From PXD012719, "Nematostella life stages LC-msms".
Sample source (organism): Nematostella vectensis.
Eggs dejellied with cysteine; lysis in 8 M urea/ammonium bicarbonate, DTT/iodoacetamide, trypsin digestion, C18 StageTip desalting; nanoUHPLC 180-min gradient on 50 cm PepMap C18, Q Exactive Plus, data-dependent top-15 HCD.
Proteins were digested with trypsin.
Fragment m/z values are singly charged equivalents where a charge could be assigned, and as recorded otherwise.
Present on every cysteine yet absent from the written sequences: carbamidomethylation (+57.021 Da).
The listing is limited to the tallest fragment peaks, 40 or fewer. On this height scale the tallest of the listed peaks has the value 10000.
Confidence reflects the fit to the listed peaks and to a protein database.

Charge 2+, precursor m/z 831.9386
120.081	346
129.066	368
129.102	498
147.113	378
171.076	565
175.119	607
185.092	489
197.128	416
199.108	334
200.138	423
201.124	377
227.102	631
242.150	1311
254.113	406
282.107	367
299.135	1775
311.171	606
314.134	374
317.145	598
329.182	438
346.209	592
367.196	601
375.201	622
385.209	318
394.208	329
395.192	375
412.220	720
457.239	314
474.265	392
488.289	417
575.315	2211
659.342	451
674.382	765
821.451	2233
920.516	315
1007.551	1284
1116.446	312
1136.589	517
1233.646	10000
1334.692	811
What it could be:
#1 GALSTPESVFVTQAQK: 99%
Mods: none
Molecular formula: C73H119N19O25
Calculated mass: 1661.8625 Da
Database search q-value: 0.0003
Source protein: Presequence protease, mitochondrial (NEMVEDRAFT_v1g88690, A7RPA0)
Precursor neutral mass: 1661.863 Da
Marked peaks: y1 (147.113) | y3 (346.209) | y4 (474.265) | y5 (575.315) | y6 (674.382) | y7 (821.451) | y8 (920.516) | y9 (1007.551) | y10 (1136.589) | y11 (1233.646) | y12 (1334.692) | b2 (129.066) | b3 (242.150) | b4 (329.182) | y1-H2O (129.102) | y4-NH3 (457.239) | y12-NH3++ (659.342) | b4-H2O (311.171) | b5-H2O (412.220) | int(TP) (199.108) | int(LS) (201.124) | int(PE) (227.102) | int(PES) (314.134) | imm(F) (120.081)